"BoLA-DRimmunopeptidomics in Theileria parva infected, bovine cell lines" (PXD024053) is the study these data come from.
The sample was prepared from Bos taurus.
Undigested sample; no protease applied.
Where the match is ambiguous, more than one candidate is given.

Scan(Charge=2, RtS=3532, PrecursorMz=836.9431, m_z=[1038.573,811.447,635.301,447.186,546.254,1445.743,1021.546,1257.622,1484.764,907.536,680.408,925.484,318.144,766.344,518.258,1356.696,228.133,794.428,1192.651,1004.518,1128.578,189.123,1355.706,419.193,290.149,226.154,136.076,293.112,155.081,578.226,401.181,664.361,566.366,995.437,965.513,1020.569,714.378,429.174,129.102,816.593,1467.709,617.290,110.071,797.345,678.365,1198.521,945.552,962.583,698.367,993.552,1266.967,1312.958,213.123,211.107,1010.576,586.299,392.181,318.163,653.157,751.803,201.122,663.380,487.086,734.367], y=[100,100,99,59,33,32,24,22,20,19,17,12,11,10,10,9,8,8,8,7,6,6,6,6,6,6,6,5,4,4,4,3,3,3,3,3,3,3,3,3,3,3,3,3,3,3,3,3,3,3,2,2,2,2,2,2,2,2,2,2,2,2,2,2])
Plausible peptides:
1. INPKINNLMPGYEVA [0.99]
Modifications: none; Explained intensity: 67%; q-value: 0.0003; Source protein: Ceramide glucosyltransferase (UGCG, Q08DR4); Precursor neutral mass: 1671.872 Da; Order not shown by the fragments: I1-N2, P3-I5, N7-L8, P10-G11, V14-A15
Matched peaks: 189.123 (y2) | 318.163 (y3) | 635.301 (y6) | 766.344 (y7) | 1445.743 (y13) | 228.133 (b2) | 566.366 (b5) | 680.408 (b6) | 907.536 (b8) | 1038.573 (b9) | 1192.651 (b11) | 1355.706 (b12) | 678.365 (b12++) | 1484.764 (b13) | 617.290 (y6-H2O) | 714.378 (y13-H2O++) | 211.107 (b2-NH3) | 663.380 (b6-NH3) | 1020.569 (b9-H2O) | 1021.546 (b9-NH3) | 734.367 (b13-NH3++) | 1010.576 (a9) | 155.081 (internal PG) | 226.154 (internal PK) | 293.112 (internal YE) | 318.144 (internal PGY) | 392.181 (internal YEV) | 447.186 (internal PGYE) | 546.254 (internal PGYEV) | 136.076 (imm. Y)